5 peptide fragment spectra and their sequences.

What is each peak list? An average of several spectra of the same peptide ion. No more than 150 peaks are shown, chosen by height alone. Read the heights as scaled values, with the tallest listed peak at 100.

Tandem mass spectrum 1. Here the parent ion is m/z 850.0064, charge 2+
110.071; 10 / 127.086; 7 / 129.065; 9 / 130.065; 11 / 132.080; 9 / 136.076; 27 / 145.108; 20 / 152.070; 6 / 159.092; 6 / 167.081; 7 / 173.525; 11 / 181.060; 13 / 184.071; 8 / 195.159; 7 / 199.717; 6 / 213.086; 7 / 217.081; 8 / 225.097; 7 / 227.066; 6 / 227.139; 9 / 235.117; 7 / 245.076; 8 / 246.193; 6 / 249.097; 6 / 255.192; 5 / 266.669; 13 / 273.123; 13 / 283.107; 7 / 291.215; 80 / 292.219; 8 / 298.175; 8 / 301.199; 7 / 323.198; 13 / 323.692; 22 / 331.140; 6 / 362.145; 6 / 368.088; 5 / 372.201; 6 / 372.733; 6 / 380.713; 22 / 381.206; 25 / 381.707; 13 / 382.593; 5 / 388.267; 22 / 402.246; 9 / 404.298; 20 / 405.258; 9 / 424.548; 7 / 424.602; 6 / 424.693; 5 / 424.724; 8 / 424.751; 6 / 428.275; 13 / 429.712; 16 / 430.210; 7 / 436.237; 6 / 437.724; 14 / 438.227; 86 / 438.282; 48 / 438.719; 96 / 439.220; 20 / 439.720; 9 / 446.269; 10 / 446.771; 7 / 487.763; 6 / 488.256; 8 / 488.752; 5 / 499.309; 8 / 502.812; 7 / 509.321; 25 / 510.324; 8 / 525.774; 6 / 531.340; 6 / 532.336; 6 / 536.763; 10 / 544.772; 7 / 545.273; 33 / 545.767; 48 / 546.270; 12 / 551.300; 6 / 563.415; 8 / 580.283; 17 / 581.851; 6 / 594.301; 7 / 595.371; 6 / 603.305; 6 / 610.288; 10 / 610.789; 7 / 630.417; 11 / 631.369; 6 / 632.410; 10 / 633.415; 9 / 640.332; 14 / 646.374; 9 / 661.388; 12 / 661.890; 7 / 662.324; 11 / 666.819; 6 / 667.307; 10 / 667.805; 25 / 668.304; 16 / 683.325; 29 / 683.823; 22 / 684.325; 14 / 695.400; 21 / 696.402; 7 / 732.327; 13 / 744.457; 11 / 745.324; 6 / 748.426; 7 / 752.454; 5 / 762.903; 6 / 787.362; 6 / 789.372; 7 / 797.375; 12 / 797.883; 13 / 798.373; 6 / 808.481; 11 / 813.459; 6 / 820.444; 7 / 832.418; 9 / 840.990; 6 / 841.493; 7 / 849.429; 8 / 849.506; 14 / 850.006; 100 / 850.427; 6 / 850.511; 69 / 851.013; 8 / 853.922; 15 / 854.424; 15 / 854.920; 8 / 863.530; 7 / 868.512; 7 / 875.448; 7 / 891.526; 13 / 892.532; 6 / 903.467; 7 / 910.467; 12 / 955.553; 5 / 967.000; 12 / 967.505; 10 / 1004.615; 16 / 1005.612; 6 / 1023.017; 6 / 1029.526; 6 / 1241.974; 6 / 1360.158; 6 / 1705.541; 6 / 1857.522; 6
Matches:
1. (+144.10)-K(+144.10)VNNFLWAFK(+144.10) - 99%
Modifications: an iTRAQ 4-plex tag on the N-terminus, an iTRAQ 4-plex tag on K1 and an iTRAQ 4-plex tag on K10 | Formula: C75[13C]9H127N18[15N]3O16
Peaks accounted for:
291.22: y1
438.28: y2
509.32: y3
695.40: y4
808.48: y5
955.55: y6
630.42: b3
744.46: b4
891.53: b5
446.27: b5²⁺
1004.62: b6
502.81: b6²⁺
631.37: b8²⁺
863.53: a5
850.01: precursor²⁺
159.09: immonium W
145.11: tag ion
292.22: y1 M+1
446.77: b5²⁺ M+1
510.32: y3 M+1
696.40: y4 M+1
850.51: precursor²⁺ M+1
851.01: precursor²⁺ M+2
892.53: b5 M+1
1005.61: b6 M+1

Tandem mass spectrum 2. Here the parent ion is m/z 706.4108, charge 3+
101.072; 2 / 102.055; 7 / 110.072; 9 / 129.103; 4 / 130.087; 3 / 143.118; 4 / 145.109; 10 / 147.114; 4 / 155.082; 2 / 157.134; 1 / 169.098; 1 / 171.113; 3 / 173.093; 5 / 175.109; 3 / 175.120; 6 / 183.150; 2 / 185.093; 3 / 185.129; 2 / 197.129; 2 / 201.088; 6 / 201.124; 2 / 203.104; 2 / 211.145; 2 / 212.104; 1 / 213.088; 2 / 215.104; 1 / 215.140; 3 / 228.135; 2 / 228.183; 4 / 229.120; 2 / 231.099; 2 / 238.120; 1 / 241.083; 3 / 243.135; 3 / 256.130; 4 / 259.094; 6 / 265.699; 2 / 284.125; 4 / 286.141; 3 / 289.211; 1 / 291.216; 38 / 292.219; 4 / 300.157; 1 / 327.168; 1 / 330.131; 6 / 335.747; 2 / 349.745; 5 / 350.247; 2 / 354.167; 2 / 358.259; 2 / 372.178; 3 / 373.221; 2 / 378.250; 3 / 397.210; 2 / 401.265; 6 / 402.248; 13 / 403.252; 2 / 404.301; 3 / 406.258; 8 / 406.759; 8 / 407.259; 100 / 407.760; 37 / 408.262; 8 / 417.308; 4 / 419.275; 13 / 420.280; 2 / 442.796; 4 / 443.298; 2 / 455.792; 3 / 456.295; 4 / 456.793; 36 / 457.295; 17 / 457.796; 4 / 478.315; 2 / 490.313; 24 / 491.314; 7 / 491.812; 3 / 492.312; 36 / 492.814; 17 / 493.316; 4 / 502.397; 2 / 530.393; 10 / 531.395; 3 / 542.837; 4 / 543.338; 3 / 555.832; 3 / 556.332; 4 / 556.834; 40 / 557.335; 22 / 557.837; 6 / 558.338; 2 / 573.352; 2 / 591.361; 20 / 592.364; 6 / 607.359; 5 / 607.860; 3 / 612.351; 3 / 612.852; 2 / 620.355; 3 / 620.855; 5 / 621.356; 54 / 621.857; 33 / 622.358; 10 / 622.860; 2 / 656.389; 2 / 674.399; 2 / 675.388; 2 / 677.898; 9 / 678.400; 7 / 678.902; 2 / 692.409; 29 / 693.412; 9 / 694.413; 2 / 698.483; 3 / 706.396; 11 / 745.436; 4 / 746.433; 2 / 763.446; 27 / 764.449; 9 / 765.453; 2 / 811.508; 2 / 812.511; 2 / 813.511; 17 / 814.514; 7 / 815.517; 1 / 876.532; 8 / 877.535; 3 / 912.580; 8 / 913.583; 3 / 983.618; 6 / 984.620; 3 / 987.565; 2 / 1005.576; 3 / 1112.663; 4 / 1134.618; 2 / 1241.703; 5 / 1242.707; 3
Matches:
1. (+144.10)-K(+144.10)LPADVAEELATTAQK(+144.10) - 99%
Modifications: an iTRAQ 4-plex tag on the N-terminus, an iTRAQ 4-plex tag on K1 and an iTRAQ 4-plex tag on K16 | Formula: C85[13C]9H161N22[15N]3O29
Peaks accounted for:
291.22: y1
419.28: y2
490.31: y3
591.36: y4
692.41: y5
763.45: y6
876.53: y7
1005.58: y8
1134.62: y9
417.31: b1
530.39: b2
265.70: b2²⁺
698.48: b4
349.75: b4²⁺
813.51: b5
407.26: b5²⁺
912.58: b6
456.79: b6²⁺
983.62: b7
492.31: b7²⁺
1112.66: b8
556.83: b8²⁺
1241.70: b9
621.36: b9²⁺
677.90: b10²⁺
401.27: y2-H2O
402.25: y2-NH3
573.35: y4-H2O
674.40: y5-H2O
675.39: y5-NH3
745.44: y6-H2O
373.22: y6-H2O²⁺
987.57: y8-H2O
612.35: b9-H2O²⁺
502.40: a2
143.12: internal VA-CO
155.08: internal AT-H2O
157.13: internal LA-CO
169.10: internal PA
171.11: internal VA
173.09: internal AT
175.11: internal TT-CO
183.15: internal LP-CO
185.09: internal TT-H2O
185.13: internal LA
201.09: internal AE
203.10: internal TT
211.15: internal LP
215.10: internal DV
215.14: internal EL-CO
231.10: internal EE-CO
241.08: internal EE-H2O
243.14: internal EL
259.09: internal EE
284.13: internal PAD
286.14: internal ADV
300.16: internal VAE
330.13: internal AEE
354.17: internal EEL-H2O
372.18: internal EEL
397.21: internal LPAD
101.07: immonium Q
102.06: immonium E
145.11: tag ion
292.22: y1 M+1
350.25: b4²⁺ M+1
403.25: y2-NH3 M+1
407.76: b5²⁺ M+1
408.26: b5²⁺ M+2
420.28: y2 M+1
457.30: b6²⁺ M+1
457.80: b6²⁺ M+2
491.31: y3 M+1
492.81: b7²⁺ M+1
493.32: b7²⁺ M+2
531.40: b2 M+1
557.34: b8²⁺ M+1
557.84: b8²⁺ M+2
558.34: b8²⁺ M+3
592.36: y4 M+1
612.85: b9-H2O²⁺ M+1
621.86: b9²⁺ M+1
622.36: b9²⁺ M+2
622.86: b9²⁺ M+3
678.40: b10²⁺ M+1
678.90: b10²⁺ M+2
693.41: y5 M+1
694.41: y5 M+2
746.43: y6-H2O M+1
764.45: y6 M+1
765.45: y6 M+2
814.51: b5 M+1
815.52: b5 M+2
877.54: y7 M+1
913.58: b6 M+1
984.62: b7 M+1
1242.71: b9 M+1

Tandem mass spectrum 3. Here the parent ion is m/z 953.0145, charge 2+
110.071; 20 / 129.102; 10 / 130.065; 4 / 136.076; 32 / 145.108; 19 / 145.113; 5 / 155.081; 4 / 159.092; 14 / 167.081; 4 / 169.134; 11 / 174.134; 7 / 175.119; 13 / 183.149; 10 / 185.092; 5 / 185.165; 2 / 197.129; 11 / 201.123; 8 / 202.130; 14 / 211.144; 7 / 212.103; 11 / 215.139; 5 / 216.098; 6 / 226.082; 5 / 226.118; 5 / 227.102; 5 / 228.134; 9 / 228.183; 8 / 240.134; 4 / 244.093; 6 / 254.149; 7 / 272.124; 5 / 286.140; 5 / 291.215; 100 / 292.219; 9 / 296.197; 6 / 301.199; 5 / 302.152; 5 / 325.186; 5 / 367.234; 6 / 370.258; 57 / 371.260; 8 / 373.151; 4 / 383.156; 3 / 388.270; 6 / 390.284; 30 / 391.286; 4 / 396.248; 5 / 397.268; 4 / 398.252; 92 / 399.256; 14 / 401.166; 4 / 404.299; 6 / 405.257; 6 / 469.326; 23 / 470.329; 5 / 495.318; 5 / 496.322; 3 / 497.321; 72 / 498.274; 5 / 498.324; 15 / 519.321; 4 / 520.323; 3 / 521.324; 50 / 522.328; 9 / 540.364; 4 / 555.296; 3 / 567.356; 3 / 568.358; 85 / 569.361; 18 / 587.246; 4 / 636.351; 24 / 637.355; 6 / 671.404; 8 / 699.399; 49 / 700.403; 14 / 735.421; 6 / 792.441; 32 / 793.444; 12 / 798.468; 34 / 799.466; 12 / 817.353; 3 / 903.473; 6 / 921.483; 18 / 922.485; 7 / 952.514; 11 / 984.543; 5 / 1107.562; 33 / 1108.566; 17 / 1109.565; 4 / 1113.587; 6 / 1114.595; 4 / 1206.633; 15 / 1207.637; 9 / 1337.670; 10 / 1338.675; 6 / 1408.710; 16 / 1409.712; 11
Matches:
1. (+144.10)-GPVVAMVWEGVDMVK(+144.10) - 99%
Modifications: an iTRAQ 4-plex tag on the N-terminus and an iTRAQ 4-plex tag on K15 | Formula: C81[13C]6H141N19[15N]2O22S2
Peaks accounted for:
291.22: y1
390.28: y2
521.32: y3
636.35: y4
735.42: y5
792.44: y6
921.48: y7
1107.56: y8
1206.63: y9
1337.67: y10
1408.71: y11
202.13: b1
398.25: b3
497.32: b4
568.36: b5
699.40: b6
798.47: b7
984.54: b8
1113.59: b9
903.47: y7-H2O
174.13: a1
370.26: a3
469.33: a4
540.36: a5
671.40: a6
169.13: internal PV-CO
197.13: internal PV
272.12: internal GVD
286.14: internal EGV
296.20: internal PVV
302.15: internal VAM
367.23: internal PVVA
373.15: internal WEG
401.17: internal EGVD
498.27: internal PVVAM
159.09: immonium W
145.11: tag ion
292.22: y1 M+1
371.26: a3 M+1
391.29: y2 M+1
399.26: b3 M+1
470.33: a4 M+1
498.32: b4 M+1
522.33: y3 M+1
569.36: b5 M+1
637.36: y4 M+1
700.40: b6 M+1
793.44: y6 M+1
799.47: b7 M+1
922.49: y7 M+1
1108.57: y8 M+1
1109.57: y8 M+2
1114.60: b9 M+1
1207.64: y9 M+1
1338.68: y10 M+1
1409.71: y11 M+1

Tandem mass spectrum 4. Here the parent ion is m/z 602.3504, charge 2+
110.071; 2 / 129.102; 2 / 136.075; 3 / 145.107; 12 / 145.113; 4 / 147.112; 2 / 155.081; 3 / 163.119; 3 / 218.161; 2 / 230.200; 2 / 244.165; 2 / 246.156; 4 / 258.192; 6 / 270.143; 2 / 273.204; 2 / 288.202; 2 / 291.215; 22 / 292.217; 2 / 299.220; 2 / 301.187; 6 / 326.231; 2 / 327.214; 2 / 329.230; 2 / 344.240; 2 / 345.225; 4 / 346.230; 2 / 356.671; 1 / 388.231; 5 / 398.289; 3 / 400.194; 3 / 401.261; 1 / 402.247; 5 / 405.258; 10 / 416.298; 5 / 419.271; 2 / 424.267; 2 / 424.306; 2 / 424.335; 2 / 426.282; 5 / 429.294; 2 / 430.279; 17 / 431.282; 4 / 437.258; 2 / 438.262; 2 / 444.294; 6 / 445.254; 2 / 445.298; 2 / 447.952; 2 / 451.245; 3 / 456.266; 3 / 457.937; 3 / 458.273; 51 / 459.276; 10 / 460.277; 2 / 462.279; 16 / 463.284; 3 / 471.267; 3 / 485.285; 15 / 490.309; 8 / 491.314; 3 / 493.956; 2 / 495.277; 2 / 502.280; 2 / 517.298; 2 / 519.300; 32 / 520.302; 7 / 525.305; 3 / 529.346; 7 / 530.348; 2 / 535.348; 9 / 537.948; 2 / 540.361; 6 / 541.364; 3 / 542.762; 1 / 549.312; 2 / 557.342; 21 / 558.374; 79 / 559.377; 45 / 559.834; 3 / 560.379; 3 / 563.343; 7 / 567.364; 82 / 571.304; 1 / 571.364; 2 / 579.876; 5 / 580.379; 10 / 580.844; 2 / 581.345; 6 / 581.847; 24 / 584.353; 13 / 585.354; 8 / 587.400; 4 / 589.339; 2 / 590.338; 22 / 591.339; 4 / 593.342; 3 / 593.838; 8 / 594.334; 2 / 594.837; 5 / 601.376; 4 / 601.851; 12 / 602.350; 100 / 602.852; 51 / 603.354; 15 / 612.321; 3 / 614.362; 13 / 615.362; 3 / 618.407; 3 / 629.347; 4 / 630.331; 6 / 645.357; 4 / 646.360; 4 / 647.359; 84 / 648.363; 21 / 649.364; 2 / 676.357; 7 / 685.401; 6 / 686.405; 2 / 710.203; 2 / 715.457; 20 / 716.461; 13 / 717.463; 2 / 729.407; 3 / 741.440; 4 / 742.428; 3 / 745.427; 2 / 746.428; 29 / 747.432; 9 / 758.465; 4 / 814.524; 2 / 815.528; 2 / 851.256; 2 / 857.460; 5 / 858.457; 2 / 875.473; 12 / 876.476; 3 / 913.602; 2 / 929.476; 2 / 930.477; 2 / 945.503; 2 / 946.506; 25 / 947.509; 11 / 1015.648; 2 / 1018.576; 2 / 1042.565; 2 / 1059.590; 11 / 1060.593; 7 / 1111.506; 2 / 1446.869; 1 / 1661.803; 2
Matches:
1. (+144.10)-IAEVGAGGNK(+144.10) - 99%
Modifications: an iTRAQ 4-plex tag on the N-terminus and an iTRAQ 4-plex tag on K10 | Formula: C46[13C]6H90N14[15N]2O16
Peaks accounted for:
291.22: y1
405.26: y2
462.28: y3
519.30: y4
590.34: y5
647.36: y6
746.43: y7
875.47: y8
946.51: y9
258.19: b1
329.23: b2
458.27: b3
557.34: b4
614.36: b5
685.40: b6
742.43: b7
273.20: y1-H2O
388.23: y2-NH3
445.25: y3-NH3
502.28: y4-NH3
630.33: y6-NH3
729.41: y7-NH3
857.46: y8-H2O
929.48: y9-NH3
230.20: a1
430.28: a3
529.35: a4
593.34: precursor-H2O²⁺
593.84: precursor-NH3²⁺
602.35: precursor²⁺
145.11: tag ion
292.22: y1 M+1
431.28: a3 M+1
459.28: b3 M+1
460.28: b3 M+2
463.28: y3 M+1
520.30: y4 M+1
530.35: a4 M+1
591.34: y5 M+1
594.33: precursor-NH3²⁺ M+1
602.85: precursor²⁺ M+1
603.35: precursor²⁺ M+2
615.36: b5 M+1
648.36: y6 M+1
649.36: y6 M+2
686.41: b6 M+1
747.43: y7 M+1
858.46: y8-H2O M+1
876.48: y8 M+1
930.48: y9-NH3 M+1
947.51: y9 M+1

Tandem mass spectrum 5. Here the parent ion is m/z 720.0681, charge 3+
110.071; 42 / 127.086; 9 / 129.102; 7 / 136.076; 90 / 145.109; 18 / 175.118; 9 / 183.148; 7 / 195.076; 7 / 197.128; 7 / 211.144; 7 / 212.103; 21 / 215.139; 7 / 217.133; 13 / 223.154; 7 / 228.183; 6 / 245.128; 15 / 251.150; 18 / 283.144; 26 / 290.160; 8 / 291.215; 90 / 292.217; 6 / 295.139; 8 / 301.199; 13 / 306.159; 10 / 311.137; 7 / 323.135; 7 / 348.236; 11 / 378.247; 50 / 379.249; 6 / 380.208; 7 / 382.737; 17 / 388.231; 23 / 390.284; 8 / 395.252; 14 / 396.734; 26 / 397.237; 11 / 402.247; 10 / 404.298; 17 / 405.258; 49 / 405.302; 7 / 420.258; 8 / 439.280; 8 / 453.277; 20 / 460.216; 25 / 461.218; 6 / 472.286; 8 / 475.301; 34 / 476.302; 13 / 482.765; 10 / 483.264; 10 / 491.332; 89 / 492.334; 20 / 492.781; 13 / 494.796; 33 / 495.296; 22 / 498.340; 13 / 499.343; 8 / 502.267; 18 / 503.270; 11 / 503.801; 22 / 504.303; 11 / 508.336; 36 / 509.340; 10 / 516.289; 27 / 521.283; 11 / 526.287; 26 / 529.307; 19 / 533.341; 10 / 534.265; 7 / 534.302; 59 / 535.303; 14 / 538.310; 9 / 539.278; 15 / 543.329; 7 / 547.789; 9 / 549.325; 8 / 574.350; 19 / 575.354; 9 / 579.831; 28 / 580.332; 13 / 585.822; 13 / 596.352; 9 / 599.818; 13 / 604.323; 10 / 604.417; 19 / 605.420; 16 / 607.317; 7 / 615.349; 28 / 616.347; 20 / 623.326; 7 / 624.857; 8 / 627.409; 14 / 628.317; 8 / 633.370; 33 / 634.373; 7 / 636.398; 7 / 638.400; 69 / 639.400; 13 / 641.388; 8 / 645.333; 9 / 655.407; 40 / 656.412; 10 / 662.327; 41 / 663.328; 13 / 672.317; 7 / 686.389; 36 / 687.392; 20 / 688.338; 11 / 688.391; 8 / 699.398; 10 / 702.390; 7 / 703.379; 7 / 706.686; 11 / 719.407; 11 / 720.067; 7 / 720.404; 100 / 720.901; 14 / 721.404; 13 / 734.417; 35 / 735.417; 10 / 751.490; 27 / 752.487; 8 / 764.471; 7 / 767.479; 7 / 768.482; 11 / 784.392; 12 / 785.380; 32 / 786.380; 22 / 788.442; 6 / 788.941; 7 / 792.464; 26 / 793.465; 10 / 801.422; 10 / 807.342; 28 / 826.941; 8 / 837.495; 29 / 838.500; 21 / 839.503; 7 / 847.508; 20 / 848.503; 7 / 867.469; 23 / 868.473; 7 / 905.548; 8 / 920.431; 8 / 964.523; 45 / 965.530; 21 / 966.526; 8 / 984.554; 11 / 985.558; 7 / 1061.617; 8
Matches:
1. (+144.10)-IHLFHLTSTPFSVENK(+144.10) - 99%
Modifications: an iTRAQ 4-plex tag on the N-terminus and an iTRAQ 4-plex tag on K16 | Formula: C95[13C]6H156N24[15N]2O26
Peaks accounted for:
291.22: y1
405.26: y2
534.30: y3
633.37: y4
867.47: y6
964.52: y7
482.77: y7²⁺
395.25: b2
508.34: b3
655.41: b4
792.46: b5
396.73: b5²⁺
905.55: b6
453.28: b6²⁺
503.80: b7²⁺
388.23: y2-NH3
516.29: y3-H2O
702.39: y5-H2O
703.38: y5-NH3
494.80: b7-H2O²⁺
538.31: b8-H2O²⁺
627.41: a4
764.47: a5
720.07: precursor³⁺
110.07: immonium H
145.11: tag ion
292.22: y1 M+1
397.24: b5²⁺ M+1
483.26: y7²⁺ M+1
495.30: b7-H2O²⁺ M+1
504.30: b7²⁺ M+1
509.34: b3 M+1
535.30: y3 M+1
634.37: y4 M+1
656.41: b4 M+1
793.47: b5 M+1
868.47: y6 M+1
965.53: y7 M+1
966.53: y7 M+2

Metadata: This one is from Plasmodium falciparum. Fragment ions were generated by HCD.